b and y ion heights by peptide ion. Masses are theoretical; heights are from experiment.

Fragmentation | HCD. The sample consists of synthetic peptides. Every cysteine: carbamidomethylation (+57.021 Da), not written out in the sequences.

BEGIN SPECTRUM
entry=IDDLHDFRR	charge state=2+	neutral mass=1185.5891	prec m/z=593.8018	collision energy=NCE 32
  m/z (Th)    rel_int        Ion
================================
   175.119         41        y1+
   229.118          4        b2+
   297.161          3       y4++
   344.145         18        b3+
   365.691         14       y5++
   422.233        100       y6++
   478.288         19        y3+
   479.746         91       y7++
   537.260         14       y8++
   709.315         12        b6+
  1012.485         10        b8+
END SPECTRUM

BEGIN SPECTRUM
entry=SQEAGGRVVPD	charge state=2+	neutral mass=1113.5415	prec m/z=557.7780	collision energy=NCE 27
  m/z (Th)    rel_int        Ion
================================
   134.045          1        y1+
   216.098         36        b2+
   231.098        100        y2+
   330.166          3        y3+
   343.664          1       b7++
   345.140         12        b3+
   393.199          5       b8++
   416.178          3        b4+
   429.234          1        y4+
   442.733          4       b9++
   450.233          1       y9++
   473.199          1        b5+
   491.259          2      b10++
   514.262          1      y10++
   585.336          1        y5+
   642.357          2        y6+
   686.322          1        b7+
   699.378         15        y7+
   770.416         19        y8+
   785.390          5        b8+
   884.458         64        b9+
   899.458         34        y9+
END SPECTRUM

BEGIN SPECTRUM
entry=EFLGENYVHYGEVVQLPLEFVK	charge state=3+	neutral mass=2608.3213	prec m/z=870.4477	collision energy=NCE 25
  m/z (Th)    rel_int        Ion
================================
   147.113          8        y1+
   277.118         35        b2+
   732.429         64        y6+
   769.352         11      b13++
   845.513         34        y7+
   882.915         11      b15++
   960.517         11      y16++
   973.572         36        y8+
  1017.538         30      y17++
  1072.640         11        y9+
  1082.060          9      y18++
  1110.570        100      y19++
  1167.112         40      y20++
  1357.773         10       y12+
END SPECTRUM

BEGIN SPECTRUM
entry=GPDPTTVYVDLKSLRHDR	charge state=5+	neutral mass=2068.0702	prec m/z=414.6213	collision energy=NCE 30
  m/z (Th)    rel_int        Ion
================================
   155.081          7        b2+
   175.119         28        y1+
   270.108         30        b3+
   290.146          2        y2+
   292.157          1       y4++
   304.510          1      y7+++
   342.205         38      y8+++
   348.699          1       y5++
   367.161          7        b4+
   380.548          7      y9+++
   392.215         31       y6++
   413.570         18     y10+++
   427.205          4        y3+
   456.262         26       y7++
   467.925         46     y11+++
   500.948          6     y12+++
   512.804         38       y8++
   534.630          1     y13+++
   569.257         12        b6+
   570.318        100       y9++
   619.852         53      y10++
   668.325          1        b7+
   701.383         38      y11++
   750.918          2      y12++
END SPECTRUM

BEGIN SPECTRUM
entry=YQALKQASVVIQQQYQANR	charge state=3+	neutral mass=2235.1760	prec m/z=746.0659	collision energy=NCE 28
  m/z (Th)    rel_int        Ion
================================
   175.119         18        y1+
   289.162         18        y2+
   292.129         31        b2+
   360.199         47        y3+
   363.166         24        b3+
   454.223          7       y7++
   476.250         13        b4+
   488.258         45        y4+
   495.274         31       b9++
   518.252          7       y8++
   544.809         45      b10++
   574.794          5       y9++
   624.328          5      y10++
   651.321        100        y5+
   732.404          8        b6+
   779.379         61        y6+
   793.438          8      b14++
   803.441         17        b7+
   907.438         96        y7+
   973.034          8      y17++
   974.518          6      b17++
   989.541         77        b9+
  1035.497         88        y8+
  1088.610         72       b10+
  1148.581         33        y9+
  1201.694         23       b11+
  1329.753          5       b12+
END SPECTRUM

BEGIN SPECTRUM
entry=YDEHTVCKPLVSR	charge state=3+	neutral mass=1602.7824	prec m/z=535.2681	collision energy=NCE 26
  m/z (Th)    rel_int        Ion
================================
   175.119          3        y1+
   262.151          2        y2+
   279.098         11        b2+
   286.182         49       y5++
   350.229          5       y6++
   361.219         10        y3+
   408.140          4        b3+
   430.245         10       y7++
   474.303         11        y4+
   479.779          4       y8++
   517.224         16       b8++
   530.303         21       y9++
   545.199          6        b4+
   565.750          5       b9++
   571.356        100        y5+
   598.832         19      y10++
   622.292          3      b10++
   646.247          6        b5+
   663.353         26      y11++
   699.451          4        y6+
   720.867         29      y12++
   745.315         12        b6+
   859.482          4        y7+
   905.346         27        b7+
   958.550          2        y8+
  1033.441         12        b8+
  1059.598          1        y9+
END SPECTRUM

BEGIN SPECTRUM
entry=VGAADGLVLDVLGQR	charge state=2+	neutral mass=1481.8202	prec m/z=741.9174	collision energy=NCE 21
  m/z (Th)    rel_int        Ion
================================
   175.119         16        y1+
   228.134         12        b3+
   299.171         12        b4+
   360.199         47        y3+
   414.198         33        b5+
   471.220          8        b6+
   473.283         23        y4+
   572.352         18        y5+
   584.304         55        b7+
   663.872         14      y13++
   683.372         56        b8+
   687.378         54        y6+
   796.456         27        b9+
   800.462         85        y7+
   899.531        100        y8+
   911.483         14       b10+
  1010.552         14       b11+
  1012.615         15        y9+
  1069.636         38       y10+
  1123.636         11       b12+
  1184.663         30       y11+
  1255.700         10       y12+
END SPECTRUM

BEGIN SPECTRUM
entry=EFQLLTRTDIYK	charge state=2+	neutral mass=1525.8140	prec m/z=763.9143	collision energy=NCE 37
  m/z (Th)    rel_int        Ion
================================
   147.113         54        y1+
   277.118          8        b2+
   310.176         47        y2+
   405.177         24        b3+
   423.260         11        y3+
   518.261          8        b4+
   609.330          3      b10++
   639.335          3        y5+
   699.393          3      y11++
   795.436          6        y6+
   888.494          4        b7+
   896.484         27        y7+
  1009.568         40        y8+
  1104.568        100        b9+
  1122.652         35        y9+
  1217.652         14       b10+
  1250.710         11       y10+
  1380.716          3       b11+
  1397.779          3       y11+
END SPECTRUM

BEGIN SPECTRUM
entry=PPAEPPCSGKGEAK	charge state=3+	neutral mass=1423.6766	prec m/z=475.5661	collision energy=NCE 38
  m/z (Th)    rel_int        Ion
================================
   147.113         23        y1+
   195.113          6        b2+
   218.150         33        y2+
   266.150          9        b3+
   338.685          4       y7++
   395.193         73        b4+
   404.214         19        y4+
   467.227         23       y9++
   492.245         50        b5+
   515.753        100      y10++
   589.330         16        y6+
   664.319          6      y13++
   676.362         30        y7+
   749.329          6        b7+
   836.393         16        y8+
   933.446         32        y9+
  1030.499         32       y10+
END SPECTRUM

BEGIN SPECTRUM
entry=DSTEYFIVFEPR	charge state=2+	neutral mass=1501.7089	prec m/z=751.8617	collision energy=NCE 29
  m/z (Th)    rel_int        Ion
================================
   175.119          3        y1+
   203.066          5        b2+
   272.172         55        y2+
   304.114          5        b3+
   401.214         24        y3+
   433.157         16        b4+
   548.283         54        y4+
   596.220         11        b5+
   647.351         85        y5+
   743.288         12        b6+
   760.435         79        y6+
   856.372          7        b7+
   907.504        100        y7+
   955.441          2        b8+
  1070.567         76        y8+
  1199.609         21        y9+
  1300.657          4       y10+
END SPECTRUM

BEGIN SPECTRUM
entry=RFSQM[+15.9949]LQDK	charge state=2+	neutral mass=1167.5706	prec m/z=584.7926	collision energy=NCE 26
  m/z (Th)    rel_int        Ion
================================
   147.113         74        y1+
   262.140        100        y2+
   304.177          9        b2+
   333.655         24       b5++
   390.197         31       b6++
   390.198         31        y3+
   391.209         10        b3+
   454.226          3       b7++
   503.282         13        y4+
   511.740         10       b8++
   519.267         27        b4+
   650.318          9        y5+
   666.303         47        b5+
   778.376          4        y6+
   779.387         59        b6+
   907.445         85        b7+
  1012.477          8        y8+
  1022.472         92        b8+
END SPECTRUM

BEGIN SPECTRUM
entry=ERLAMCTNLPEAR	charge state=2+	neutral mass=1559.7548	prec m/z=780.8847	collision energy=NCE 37
  m/z (Th)    rel_int        Ion
================================
   175.119        100        y1+
   246.156         98        y2+
   286.151         23        b2+
   472.251         40        y4+
   716.363         13      y12++
   960.457         23        y8+
  1089.518         13        b9+
  1091.497         28        y9+
END SPECTRUM